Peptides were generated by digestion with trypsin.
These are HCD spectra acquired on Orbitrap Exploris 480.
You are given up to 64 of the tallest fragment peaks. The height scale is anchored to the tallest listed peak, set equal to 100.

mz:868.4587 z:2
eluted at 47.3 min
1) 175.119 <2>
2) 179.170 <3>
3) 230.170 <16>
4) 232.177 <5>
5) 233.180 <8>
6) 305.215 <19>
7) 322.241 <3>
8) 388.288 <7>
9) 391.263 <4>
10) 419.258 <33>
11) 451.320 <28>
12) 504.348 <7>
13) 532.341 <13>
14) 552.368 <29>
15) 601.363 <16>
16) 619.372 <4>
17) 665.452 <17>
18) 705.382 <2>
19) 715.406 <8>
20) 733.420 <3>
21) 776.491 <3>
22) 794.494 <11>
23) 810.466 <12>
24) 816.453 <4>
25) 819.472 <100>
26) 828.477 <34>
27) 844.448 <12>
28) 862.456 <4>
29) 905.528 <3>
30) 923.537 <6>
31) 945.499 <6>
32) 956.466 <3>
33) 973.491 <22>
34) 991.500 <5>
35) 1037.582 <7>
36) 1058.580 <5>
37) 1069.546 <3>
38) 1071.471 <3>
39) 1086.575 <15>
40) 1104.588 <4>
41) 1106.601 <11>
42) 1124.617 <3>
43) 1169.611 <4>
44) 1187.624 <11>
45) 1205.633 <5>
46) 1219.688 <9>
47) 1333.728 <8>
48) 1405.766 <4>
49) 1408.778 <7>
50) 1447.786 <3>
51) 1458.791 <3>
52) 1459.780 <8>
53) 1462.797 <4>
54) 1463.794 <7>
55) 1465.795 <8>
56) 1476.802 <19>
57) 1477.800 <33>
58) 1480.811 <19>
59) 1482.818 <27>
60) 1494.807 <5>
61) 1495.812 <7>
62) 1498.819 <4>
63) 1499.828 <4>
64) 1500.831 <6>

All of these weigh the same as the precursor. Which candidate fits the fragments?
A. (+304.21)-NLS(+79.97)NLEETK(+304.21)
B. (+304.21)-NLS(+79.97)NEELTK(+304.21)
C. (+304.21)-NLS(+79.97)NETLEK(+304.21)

B

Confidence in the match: 99%
Peaks accounted for: p-H3PO4²⁺ 819.472, b1 419.258, y2 552.368, y1 451.320, b6-H3PO4 973.491, cleaved tag 305.215, y3 665.452, b3-H3PO4 601.363, b7-H3PO4 1086.575, b2 532.341, b5-H3PO4 844.448, b8-H3PO4 1187.624, y4 794.494, y7-H3PO4 1106.601, y8-H3PO4 1219.688, b4-H3PO4 715.406, y6 1037.582, a2 504.348, y5 923.537, a1 391.263, y4-H2O 776.491, y5-H2O 905.528, b6 1071.471